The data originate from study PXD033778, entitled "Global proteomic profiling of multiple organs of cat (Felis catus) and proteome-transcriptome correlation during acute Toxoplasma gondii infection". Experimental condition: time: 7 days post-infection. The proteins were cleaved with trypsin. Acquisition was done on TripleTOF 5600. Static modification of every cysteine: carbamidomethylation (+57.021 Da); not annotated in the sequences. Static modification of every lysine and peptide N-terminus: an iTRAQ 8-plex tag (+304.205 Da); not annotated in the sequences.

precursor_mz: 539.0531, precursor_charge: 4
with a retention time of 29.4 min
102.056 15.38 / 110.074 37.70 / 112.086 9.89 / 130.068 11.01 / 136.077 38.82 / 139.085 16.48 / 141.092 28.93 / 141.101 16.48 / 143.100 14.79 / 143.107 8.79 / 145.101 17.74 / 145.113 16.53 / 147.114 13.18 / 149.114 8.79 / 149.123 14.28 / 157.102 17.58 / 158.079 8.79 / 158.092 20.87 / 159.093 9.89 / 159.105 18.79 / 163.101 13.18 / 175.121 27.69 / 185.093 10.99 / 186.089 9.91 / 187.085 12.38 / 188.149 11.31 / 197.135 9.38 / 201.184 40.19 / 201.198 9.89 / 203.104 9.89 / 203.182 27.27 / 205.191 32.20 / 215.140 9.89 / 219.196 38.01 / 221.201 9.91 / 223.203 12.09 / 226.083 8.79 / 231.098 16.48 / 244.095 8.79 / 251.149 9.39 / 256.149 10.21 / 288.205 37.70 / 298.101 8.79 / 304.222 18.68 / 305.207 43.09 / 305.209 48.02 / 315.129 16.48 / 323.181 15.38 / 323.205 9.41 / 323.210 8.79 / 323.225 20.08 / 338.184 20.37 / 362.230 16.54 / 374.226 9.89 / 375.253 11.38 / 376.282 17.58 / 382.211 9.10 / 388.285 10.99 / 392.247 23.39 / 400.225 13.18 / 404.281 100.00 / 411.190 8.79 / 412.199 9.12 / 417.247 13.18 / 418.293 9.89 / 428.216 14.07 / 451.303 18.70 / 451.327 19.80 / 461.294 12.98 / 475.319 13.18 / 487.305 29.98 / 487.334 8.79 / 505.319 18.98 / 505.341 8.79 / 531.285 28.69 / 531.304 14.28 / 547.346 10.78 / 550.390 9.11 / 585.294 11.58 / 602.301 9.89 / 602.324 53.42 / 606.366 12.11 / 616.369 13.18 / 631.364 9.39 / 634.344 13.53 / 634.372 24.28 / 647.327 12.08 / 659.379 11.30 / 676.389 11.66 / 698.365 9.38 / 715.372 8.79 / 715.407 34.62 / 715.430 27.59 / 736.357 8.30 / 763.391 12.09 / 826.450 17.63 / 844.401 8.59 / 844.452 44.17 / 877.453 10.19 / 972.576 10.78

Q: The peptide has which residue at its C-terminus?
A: The residue is arginine (R).

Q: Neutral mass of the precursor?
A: That works out to 2152.183 Da: (m/z − 1.00728) × 4.

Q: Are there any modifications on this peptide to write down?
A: The answer is no.

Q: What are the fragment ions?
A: y1 175.121 | y2 288.205 | y3 417.247 | y4 531.285 | y5 602.324 | y6 715.407 | y7 844.452 | b1 404.281 | b2 505.319 | b3 634.372 | b5 877.453 | y1-NH3 158.092 | y3-NH3 400.225 | y5-NH3 585.294 | y7-H2O 826.450 | b3-H2O 616.369 | a1 376.282 | a3 606.366 | int(ANE) 315.129 | int(ELAN) 428.216 | int(ENK) 676.389 | immonium E 102.056 | immonium R-NH3 112.086

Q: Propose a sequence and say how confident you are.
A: VTEENKELANELR (firm)

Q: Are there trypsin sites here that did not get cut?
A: 1: after K6.

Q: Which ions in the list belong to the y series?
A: y1, y2, y3, y4, y5, y6 and y7.

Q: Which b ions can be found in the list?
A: b1, b2, b3 and b5.